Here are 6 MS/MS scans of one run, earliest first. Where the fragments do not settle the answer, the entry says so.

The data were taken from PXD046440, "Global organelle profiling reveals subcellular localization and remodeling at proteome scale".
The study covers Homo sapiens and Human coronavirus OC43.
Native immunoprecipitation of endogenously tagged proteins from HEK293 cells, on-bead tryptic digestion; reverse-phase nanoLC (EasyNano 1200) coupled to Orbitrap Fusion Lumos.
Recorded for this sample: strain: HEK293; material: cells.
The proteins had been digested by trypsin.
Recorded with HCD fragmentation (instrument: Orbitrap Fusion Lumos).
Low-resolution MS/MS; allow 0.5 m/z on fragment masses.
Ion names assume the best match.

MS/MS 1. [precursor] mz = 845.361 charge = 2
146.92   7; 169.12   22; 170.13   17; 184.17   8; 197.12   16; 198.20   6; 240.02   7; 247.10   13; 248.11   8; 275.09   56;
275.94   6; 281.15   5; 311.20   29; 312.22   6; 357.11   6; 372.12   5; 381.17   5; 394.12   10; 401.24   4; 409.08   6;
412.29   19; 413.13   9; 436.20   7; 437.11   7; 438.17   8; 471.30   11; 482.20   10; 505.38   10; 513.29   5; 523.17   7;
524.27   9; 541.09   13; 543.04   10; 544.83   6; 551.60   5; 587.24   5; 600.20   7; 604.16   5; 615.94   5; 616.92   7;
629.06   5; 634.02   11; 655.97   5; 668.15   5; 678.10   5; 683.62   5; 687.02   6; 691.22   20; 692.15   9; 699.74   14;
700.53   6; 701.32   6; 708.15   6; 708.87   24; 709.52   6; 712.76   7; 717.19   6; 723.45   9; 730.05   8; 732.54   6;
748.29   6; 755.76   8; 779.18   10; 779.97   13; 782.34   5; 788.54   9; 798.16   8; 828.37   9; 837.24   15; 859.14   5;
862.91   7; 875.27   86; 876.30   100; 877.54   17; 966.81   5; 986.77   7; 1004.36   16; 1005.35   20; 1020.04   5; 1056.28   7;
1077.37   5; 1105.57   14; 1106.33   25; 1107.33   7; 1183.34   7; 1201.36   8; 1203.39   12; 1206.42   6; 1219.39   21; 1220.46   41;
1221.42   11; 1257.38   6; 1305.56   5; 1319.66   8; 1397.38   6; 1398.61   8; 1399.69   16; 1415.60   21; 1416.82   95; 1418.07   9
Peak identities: 146.92 (y1 +K) | 436.20 (y3 +C(+57.02)E) | 634.02 (y5 +PT) | 691.22 (y6 +G) | 875.27 (y8 +PS) | 438.17 (y8(2+)) | 1004.36 (y9 +E) | 1105.57 (y10 +T) | 1219.39 (y11 +N) | 1415.60 (y13 +PV) | 788.54 (y14(2+) +C(+57.02)) | 275.09 (b2 +(+57.02)-GC(+57.02)) | 372.12 (b3 +P) | 471.30 (b4 +V) | 1056.28 (b10) | 1201.36 (y11-H2O) | 1398.61 (y13-NH3) | 668.15 (b6-H2O) | 798.16 (b7-NH3) | 247.10 (a2) | 692.15 (y6 M+1)
Proposed peptides:
- (+57.02)-GC(+57.02)PVNTEPSGPTC(+57.02)EK, probability 90%
Elemental formula: C67H108N20O27S2
Bond coverage: 11 of 14
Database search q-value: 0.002
Source protein: Holocytochrome c-type synthase (HCCS, P53701)
Measured neutral mass: 1688.707 Da

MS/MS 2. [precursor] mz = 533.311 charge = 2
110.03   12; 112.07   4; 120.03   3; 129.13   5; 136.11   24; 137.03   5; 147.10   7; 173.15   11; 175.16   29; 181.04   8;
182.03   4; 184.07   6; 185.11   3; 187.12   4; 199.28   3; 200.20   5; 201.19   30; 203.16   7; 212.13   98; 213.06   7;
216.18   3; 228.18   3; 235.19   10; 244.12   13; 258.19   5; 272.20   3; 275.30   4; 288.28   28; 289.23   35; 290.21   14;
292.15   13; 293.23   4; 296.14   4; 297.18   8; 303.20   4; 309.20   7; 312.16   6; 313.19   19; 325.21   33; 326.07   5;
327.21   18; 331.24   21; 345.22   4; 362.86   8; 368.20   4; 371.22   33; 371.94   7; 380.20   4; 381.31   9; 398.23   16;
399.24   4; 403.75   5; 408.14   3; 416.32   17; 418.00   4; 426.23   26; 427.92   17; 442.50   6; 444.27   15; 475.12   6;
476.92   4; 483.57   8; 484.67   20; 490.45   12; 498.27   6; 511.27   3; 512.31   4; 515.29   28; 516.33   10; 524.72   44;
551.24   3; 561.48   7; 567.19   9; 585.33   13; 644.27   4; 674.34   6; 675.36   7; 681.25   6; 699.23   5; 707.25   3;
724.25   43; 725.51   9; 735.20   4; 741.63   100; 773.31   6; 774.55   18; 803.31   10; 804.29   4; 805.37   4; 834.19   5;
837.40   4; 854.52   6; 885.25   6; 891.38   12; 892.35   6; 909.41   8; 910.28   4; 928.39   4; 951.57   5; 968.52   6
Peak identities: 175.16 (y1 +R) | 331.24 (y2 +R) | 444.27 (y3 +I) | 515.29 (y4 +A) | 741.63 (y6 +PE) | 371.22 (y6(2+)) | 854.52 (y7 +I) | 427.92 (y7(2+)) | 968.52 (y8 +N) | 212.13 (b2 +PN) | 325.21 (b3 +I) | 551.24 (b5 +PE) | 891.38 (b8 +AIR) | 313.19 (y2-H2O) | 426.23 (y3-H2O) | 951.57 (y8-NH3) | 184.07 (a2) | 297.18 (a3) | 524.72 (precursor-H2O(2+)) | 516.33 (y4 M+1) | 892.35 (b8 M+1)
Proposed peptides:
- PNIPEAIRR, probability 99%
Elemental formula: C46H80N16O13
Bond coverage: 7 of 8
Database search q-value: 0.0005
Source protein: Erlin-2 (ERLIN2, O94905)
Measured neutral mass: 1064.607 Da

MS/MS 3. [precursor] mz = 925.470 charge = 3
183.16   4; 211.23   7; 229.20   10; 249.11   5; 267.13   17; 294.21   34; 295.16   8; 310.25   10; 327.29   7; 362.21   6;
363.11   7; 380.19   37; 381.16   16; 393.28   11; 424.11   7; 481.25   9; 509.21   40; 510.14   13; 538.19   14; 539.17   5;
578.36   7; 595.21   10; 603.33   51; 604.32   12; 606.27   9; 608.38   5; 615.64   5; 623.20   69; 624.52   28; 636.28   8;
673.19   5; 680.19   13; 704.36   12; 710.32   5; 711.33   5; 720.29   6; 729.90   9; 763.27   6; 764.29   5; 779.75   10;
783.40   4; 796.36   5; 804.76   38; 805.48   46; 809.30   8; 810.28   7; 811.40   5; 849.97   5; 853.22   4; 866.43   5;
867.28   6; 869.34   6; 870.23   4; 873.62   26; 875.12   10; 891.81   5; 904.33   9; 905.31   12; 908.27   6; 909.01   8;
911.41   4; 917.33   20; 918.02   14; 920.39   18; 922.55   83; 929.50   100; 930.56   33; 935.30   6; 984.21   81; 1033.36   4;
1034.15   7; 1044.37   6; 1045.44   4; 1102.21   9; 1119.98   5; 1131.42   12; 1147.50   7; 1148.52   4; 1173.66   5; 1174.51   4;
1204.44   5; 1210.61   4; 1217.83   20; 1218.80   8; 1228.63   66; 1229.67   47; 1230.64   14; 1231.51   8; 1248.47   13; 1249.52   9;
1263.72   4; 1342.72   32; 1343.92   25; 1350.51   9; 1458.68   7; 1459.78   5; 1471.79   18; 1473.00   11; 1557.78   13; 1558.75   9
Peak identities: 294.21 (y2 +M(+15.99)K) | 783.40 (y6) | 380.19 (b3 +LEH) | 509.21 (b4 +E) | 623.20 (b5 +N) | 720.29 (b6 +P) | 922.55 (b8 +SD) | 1147.50 (b10 +PQ) | 1248.47 (b11 +T) | 1458.68 (b13 +PL) | 729.90 (b13(2+)) | 1557.78 (b14 +V) | 779.75 (b14(2+)) | 917.33 (b16(2+) +FK) | 362.21 (b3-H2O) | 606.27 (b5-NH3) | 904.33 (b8-H2O) | 905.31 (b8-NH3) | 481.25 (a4) | 595.21 (a5) | 510.14 (b4 M+1) | 1148.52 (b10 M+1) | 1249.52 (b11 M+1) | 1459.78 (b13 M+1) | 1558.75 (b14 M+1)
Proposed peptides:
- LEHENPSDPQTPLVFKGVVFNEM(+15.99)K via the M+3 peak, probability 60%
- LEHENPSDPQTPLVFKGVVFN(+0.98)EM(+15.99)K via the M+2 peak, probability 30%
Either deamidation, or the instrument picked a heavier isotope.
Source protein: Presequence protease, mitochondrial (PITRM1, Q5JRX3)
Measured neutral mass: 2773.388 Da (M+3 peak)

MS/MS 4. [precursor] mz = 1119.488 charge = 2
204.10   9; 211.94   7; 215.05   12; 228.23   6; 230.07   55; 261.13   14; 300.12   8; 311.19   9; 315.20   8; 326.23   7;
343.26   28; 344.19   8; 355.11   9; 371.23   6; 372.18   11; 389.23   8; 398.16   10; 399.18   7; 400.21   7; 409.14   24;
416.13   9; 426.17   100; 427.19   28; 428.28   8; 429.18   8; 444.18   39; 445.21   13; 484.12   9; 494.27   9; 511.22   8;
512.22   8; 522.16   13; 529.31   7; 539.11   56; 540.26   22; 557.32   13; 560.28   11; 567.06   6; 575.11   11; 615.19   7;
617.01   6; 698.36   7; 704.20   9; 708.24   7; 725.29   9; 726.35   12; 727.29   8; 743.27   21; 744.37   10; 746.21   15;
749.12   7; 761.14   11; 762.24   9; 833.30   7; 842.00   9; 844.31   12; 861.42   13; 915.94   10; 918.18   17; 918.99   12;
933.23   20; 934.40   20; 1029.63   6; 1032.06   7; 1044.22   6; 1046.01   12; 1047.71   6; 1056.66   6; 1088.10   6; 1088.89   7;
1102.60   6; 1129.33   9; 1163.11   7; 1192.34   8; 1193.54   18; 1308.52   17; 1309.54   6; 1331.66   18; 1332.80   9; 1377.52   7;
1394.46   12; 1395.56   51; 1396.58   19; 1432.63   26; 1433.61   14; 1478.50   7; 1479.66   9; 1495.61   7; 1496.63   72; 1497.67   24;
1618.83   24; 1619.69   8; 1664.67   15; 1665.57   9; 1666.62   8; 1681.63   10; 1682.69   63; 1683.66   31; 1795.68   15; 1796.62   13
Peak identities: 261.13 (y2 +NK) | 389.23 (y3 +Q) | 575.11 (y4 +E(+57.02)) | 704.20 (y5 +E) | 761.14 (y6 +G) | 933.23 (y8 +GD) | 1192.34 (y10 +MQ) | 1394.46 (y12 +SD) | 1495.61 (y13 +T) | 1681.63 (y14 +W) | 230.07 (b2 +DN) | 343.26 (b3 +L) | 444.18 (b4 +T) | 557.32 (b5 +L) | 743.27 (b6 +W) | 844.31 (b7 +T) | 371.23 (y3-H2O) | 372.18 (y3-NH3) | 1377.52 (y12-NH3) | 1478.50 (y13-NH3) | 1664.67 (y14-NH3) | 211.94 (b2-H2O) | 326.23 (b3-NH3) | 426.17 (b4-H2O) | 539.11 (b5-H2O) | 725.29 (b6-H2O) | 726.35 (b6-NH3) | 315.20 (a3) | 416.13 (a4) | 529.31 (a5) | 445.21 (b4 M+1) | 744.37 (b6 M+1) | 1665.57 (y14-NH3 M+1)
Proposed peptides:
- DNLTLWTSDMQGDGEE(+57.02)QNK, probability 60%
- DNLTLWTSDMQGDGE(+57.02)EQNK, probability 5%
- anything else, probability 35%
Same sequence; the site is what is uncertain.
Measured neutral mass: 2236.961 Da

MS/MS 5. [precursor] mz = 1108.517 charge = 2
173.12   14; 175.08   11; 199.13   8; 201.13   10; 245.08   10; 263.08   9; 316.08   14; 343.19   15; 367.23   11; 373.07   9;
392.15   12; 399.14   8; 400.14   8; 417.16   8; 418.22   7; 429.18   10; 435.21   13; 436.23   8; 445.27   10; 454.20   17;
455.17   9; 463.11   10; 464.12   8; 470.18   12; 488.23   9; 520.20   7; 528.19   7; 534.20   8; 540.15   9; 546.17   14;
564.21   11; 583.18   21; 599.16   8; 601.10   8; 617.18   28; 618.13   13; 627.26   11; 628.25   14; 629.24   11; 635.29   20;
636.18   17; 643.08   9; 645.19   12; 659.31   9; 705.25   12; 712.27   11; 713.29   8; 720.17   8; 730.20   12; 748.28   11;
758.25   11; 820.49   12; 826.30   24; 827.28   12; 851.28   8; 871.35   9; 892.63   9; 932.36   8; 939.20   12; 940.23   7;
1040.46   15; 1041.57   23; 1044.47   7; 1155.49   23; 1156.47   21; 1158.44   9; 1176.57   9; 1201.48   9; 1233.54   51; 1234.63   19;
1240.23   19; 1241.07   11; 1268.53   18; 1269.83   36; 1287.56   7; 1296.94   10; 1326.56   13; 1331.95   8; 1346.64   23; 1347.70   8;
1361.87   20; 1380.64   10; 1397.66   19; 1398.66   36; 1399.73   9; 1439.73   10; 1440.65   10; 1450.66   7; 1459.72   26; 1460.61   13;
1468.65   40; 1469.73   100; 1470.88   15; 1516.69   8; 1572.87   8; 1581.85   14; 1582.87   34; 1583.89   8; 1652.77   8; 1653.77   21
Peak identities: no ion series assigned
Proposed peptides: not identified
Measured neutral mass: 2215.019 Da

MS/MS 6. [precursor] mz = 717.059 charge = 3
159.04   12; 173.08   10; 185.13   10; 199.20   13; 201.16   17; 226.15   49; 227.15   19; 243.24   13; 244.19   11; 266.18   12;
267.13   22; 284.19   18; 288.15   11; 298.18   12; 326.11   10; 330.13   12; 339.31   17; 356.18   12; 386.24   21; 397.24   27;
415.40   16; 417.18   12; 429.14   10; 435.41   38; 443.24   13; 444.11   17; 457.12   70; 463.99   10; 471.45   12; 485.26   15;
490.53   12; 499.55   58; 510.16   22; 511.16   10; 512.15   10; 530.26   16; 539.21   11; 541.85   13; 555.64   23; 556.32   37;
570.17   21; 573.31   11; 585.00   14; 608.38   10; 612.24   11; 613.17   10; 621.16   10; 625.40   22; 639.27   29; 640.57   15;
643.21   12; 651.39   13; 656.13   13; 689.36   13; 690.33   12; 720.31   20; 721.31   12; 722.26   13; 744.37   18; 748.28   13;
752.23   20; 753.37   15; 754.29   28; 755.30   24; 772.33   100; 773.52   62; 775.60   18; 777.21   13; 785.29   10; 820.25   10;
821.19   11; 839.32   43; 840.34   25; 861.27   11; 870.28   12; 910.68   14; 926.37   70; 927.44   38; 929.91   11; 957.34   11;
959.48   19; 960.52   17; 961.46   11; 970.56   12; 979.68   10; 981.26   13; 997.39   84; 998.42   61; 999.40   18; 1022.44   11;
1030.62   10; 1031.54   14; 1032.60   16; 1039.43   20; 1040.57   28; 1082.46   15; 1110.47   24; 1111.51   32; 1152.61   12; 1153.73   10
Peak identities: 510.16 (y4) | 639.27 (y5 +E) | 752.23 (y6 +I) | 839.32 (y7 +S) | 926.37 (y8 +S) | 1039.43 (y9 +L) | 1152.61 (y10 +I) | 689.36 (y12(2+) +PQ) | 772.33 (b6) | 435.41 (b7(2+) +P) | 997.39 (b8 +Q) | 499.55 (b8(2+)) | 1110.47 (b9 +I) | 555.64 (b9(2+)) | 612.24 (b10(2+) +L) | 820.25 (b14(2+)) | 511.16 (y4 M+1) | 773.52 (b6 M+1) | 840.34 (y7 M+1) | 927.44 (y8 M+1) | 998.42 (b8 M+1) | 1153.73 (y10 M+1)
Proposed peptides:
- EERPLFPQILSSIELLQH, probability 99%
Elemental formula: C98H157N25O29
Bond coverage: 9 of 17
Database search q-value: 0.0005
Source protein: RAF proto-oncogene serine/threonine-protein kinase (RAF1, P04049)
Measured neutral mass: 2148.155 Da